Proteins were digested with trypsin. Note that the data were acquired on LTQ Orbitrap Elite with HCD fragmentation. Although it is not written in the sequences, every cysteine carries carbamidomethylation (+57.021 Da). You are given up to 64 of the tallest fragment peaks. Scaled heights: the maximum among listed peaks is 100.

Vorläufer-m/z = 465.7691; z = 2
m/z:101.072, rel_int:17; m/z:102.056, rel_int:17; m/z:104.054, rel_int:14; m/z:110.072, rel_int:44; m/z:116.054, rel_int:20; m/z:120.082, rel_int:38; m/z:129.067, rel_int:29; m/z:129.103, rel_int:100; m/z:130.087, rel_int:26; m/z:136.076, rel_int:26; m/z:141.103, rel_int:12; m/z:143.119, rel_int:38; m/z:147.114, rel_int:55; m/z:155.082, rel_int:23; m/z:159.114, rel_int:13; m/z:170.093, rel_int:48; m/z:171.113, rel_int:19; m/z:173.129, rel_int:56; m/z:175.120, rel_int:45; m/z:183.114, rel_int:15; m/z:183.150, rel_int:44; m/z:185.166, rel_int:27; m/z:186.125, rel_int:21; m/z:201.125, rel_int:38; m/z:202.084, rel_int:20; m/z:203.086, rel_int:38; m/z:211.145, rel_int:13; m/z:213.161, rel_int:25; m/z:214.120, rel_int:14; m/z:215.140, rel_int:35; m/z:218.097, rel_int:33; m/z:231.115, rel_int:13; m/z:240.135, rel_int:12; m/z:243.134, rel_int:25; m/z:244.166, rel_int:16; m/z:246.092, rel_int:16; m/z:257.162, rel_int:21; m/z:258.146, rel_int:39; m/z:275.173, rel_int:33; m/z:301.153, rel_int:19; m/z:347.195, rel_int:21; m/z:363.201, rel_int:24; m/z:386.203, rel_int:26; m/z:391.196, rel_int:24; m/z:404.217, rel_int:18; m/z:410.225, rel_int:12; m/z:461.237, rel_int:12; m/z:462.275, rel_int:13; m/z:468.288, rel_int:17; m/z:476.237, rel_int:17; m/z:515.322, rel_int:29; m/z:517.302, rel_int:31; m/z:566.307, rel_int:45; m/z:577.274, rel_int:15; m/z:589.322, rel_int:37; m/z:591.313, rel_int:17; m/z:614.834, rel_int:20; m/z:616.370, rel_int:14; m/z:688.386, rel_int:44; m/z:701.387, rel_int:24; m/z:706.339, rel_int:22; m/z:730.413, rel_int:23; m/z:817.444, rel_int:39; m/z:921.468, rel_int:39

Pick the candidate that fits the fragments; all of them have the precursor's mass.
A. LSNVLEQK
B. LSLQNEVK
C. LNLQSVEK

The peptide is LSNVLEQK (A).

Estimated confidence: very strong
Labelled peaks: 101.072: imm(Q), 102.056: imm(E), 129.103: y1-H2O, 130.087: y1-NH3, 147.114: y1, 173.129: a2, 183.114: b2-H2O, 201.125: b2, 257.162: y2-H2O, 258.146: y2-NH3, 275.173: y2, 301.153: SNV internal, 386.203: y3-H2O, 404.217: y3, 517.302: y4, 616.370: y5, 730.413: y6, 817.444: y7